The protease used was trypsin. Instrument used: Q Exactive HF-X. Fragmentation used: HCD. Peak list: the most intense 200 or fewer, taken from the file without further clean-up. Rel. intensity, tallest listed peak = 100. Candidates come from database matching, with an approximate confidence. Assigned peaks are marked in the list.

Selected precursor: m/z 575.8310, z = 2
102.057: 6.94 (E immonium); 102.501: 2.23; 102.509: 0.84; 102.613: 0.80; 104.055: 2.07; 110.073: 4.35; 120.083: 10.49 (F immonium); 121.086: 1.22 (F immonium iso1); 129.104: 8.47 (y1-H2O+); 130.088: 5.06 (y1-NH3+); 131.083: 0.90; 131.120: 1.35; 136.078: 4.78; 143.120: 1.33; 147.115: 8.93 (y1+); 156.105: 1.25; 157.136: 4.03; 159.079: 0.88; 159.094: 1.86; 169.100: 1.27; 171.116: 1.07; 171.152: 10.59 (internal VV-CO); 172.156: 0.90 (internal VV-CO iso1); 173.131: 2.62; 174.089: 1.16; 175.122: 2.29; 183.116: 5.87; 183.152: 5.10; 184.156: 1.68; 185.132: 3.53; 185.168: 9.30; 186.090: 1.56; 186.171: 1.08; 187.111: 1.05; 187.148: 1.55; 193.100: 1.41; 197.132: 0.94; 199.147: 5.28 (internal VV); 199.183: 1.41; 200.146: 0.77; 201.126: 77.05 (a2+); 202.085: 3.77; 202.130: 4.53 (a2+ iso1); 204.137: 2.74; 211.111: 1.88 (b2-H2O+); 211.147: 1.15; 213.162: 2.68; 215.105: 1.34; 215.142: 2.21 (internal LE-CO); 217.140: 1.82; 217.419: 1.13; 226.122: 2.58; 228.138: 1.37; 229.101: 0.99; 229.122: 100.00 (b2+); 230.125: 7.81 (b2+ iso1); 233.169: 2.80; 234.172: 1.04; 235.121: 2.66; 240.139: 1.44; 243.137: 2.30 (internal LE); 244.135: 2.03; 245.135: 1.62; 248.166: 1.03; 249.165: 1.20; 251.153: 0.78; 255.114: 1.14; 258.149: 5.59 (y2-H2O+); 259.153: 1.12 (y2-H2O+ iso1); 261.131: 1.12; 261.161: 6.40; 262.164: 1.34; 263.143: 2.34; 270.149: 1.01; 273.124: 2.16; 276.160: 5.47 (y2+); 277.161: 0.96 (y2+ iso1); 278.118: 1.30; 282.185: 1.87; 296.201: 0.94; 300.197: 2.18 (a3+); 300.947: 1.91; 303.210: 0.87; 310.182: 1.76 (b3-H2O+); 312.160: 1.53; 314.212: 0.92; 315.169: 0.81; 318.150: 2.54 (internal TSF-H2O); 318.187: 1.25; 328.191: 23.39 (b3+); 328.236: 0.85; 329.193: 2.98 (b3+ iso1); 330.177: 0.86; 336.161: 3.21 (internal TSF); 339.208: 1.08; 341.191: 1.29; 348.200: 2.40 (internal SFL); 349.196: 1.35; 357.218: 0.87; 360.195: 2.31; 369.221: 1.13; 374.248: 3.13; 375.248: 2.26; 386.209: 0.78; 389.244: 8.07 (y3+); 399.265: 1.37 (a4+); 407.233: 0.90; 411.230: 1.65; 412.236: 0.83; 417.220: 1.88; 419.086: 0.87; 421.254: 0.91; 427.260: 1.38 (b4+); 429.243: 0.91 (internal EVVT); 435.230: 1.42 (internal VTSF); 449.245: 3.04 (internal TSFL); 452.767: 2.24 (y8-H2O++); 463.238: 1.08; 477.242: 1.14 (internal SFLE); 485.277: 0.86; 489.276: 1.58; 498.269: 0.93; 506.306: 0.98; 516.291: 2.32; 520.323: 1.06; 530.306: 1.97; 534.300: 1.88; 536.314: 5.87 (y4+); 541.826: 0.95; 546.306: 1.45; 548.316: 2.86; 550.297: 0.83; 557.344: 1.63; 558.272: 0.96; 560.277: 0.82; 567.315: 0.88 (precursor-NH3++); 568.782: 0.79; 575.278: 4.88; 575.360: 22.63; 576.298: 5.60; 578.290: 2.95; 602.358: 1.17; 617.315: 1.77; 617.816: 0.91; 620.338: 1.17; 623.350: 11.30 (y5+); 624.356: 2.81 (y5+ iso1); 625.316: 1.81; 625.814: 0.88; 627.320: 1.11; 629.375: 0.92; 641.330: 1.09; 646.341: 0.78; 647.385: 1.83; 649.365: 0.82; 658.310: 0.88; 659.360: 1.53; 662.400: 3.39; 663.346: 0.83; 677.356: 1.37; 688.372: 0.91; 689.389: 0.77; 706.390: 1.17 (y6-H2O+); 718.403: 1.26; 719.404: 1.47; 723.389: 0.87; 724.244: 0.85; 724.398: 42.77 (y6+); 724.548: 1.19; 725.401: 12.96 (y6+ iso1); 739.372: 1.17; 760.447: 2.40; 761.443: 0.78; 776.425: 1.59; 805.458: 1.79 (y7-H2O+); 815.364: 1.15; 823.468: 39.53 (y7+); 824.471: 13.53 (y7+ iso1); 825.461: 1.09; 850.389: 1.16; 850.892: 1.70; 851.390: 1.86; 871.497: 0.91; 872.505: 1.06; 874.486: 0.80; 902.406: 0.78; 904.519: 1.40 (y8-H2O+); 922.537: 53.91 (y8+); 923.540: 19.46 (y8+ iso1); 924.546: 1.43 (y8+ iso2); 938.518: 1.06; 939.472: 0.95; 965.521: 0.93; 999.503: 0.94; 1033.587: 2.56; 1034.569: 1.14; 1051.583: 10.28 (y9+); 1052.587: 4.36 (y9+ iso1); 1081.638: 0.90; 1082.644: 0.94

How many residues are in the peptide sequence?
Residue count: 10.

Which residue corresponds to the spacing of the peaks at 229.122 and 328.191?
The gap is 99.069, which matches valine (V), residue mass 99.068.

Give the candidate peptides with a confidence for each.
VEVVTSFLEK
Confidence: near certain

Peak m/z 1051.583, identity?
m/z 1051.583 corresponds to y9+, i.e. the last 9 residues (EVVTSFLEK), charge 1+.

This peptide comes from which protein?
Glutaminase (glsA, A0A1D2KID4, Brochothrix thermosphacta), residues 130 to 139.

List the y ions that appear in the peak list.
y1, y2, y3, y4, y5, y6, y7, y8 and y9.